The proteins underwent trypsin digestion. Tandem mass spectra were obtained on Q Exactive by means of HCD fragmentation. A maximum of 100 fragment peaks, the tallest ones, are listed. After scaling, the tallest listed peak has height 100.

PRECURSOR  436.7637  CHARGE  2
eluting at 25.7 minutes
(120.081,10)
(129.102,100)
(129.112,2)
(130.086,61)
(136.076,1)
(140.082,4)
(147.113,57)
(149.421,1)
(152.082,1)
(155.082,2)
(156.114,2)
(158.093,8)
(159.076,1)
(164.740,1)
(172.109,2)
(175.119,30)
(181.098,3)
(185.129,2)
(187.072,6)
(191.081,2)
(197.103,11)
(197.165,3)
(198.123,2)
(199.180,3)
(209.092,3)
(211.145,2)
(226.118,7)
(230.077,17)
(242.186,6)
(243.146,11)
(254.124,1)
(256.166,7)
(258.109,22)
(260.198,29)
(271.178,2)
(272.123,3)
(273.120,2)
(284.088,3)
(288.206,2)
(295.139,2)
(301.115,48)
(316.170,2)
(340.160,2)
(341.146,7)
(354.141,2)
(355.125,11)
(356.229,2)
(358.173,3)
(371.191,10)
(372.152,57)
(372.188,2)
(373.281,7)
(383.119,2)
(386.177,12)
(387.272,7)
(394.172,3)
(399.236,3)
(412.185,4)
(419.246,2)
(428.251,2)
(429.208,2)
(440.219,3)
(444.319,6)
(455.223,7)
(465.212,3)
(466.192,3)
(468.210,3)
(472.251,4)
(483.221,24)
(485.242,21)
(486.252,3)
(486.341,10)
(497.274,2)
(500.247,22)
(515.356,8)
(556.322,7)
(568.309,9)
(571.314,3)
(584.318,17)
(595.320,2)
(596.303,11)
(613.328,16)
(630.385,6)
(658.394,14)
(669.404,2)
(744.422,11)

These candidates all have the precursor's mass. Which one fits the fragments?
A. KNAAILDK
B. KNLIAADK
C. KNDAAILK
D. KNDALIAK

Choose C, KNDAAILK. The number of matched b and y ions is 4 for A, 5 for B, 12 for C and 8 for D.

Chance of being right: 99%
Peak labels:
- 129.102: y1-18
- 130.086: y1-17
- 147.113: y1
- 226.118: b2-17
- 242.186: y2-18
- 243.146: b2
- 256.166: AAI internal
- 258.109: DAA internal
- 260.198: y2
- 301.115: NDA internal
- 340.160: b3-18
- 341.146: b3-17
- 358.173: b3
- 371.191: DAAI internal
- 372.152: NDAA internal
- 373.281: y3
- 412.185: b4-17
- 428.251: p-17(2+)
- 429.208: b4
- 444.319: y4
- 472.251: a5
- 483.221: b5-17
- 500.247: b5
- 515.356: y5
- 595.320: b6-18
- 596.303: b6-17
- 613.328: b6
- 630.385: y6
- 744.422: y7